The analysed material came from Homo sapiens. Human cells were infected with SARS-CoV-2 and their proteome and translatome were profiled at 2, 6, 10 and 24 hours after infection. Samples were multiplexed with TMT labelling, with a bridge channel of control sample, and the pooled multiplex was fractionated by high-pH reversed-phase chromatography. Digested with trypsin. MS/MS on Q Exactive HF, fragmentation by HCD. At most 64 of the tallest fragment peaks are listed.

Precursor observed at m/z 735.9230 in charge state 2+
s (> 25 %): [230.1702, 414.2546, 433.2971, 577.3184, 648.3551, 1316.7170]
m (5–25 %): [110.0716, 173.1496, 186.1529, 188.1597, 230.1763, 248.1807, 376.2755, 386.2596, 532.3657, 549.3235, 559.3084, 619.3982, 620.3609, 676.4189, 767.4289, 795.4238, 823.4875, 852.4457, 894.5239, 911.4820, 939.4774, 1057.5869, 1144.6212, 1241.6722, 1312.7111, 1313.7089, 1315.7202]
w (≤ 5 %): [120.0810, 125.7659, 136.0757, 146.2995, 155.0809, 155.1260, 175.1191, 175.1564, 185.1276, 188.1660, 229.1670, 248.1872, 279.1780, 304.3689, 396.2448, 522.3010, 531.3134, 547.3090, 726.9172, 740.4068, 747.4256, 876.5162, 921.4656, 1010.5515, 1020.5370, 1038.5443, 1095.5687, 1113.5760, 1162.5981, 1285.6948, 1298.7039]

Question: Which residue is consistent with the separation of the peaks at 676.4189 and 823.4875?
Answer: The gap comes to 147.0686. The residue that fits is phenylalanine (F), residue mass 147.0684.

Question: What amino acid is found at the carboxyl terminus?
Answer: K = lysine.

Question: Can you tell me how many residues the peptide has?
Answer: Length: 10 residues.

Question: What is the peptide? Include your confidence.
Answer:
* [+229.1629]-PSYAFGSVGK[+229.1629]	99%

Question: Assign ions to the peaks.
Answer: intact tag 230.1702; y2 433.2971; b4 648.3551; b3 577.3184; b2 414.2546; y5 676.4189; a3 549.3235; y6 823.4875; b7 939.4774; b5 795.4238; y1 376.2755; y7 894.5239; y3 532.3657; b6 852.4457; a2 386.2596; a4 620.3609; y4 619.3982; a7 911.4820; a5 767.4289; b3-H2O 559.3084; y8 1057.5869; y9 1144.6212; a8 1010.5515; b7-H2O 921.4656; b8 1038.5443; immonium F 120.0810; b8-H2O 1020.5370; b2-H2O 396.2448; immonium Y 136.0757; b9 1095.5687; precursor-H2O++ 726.9172; y7-H2O 876.5162

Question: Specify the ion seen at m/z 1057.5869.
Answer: The peak at m/z 1057.5869 comes from y8, that is, the last 8 residues (YAFGSVGK), charge 1+.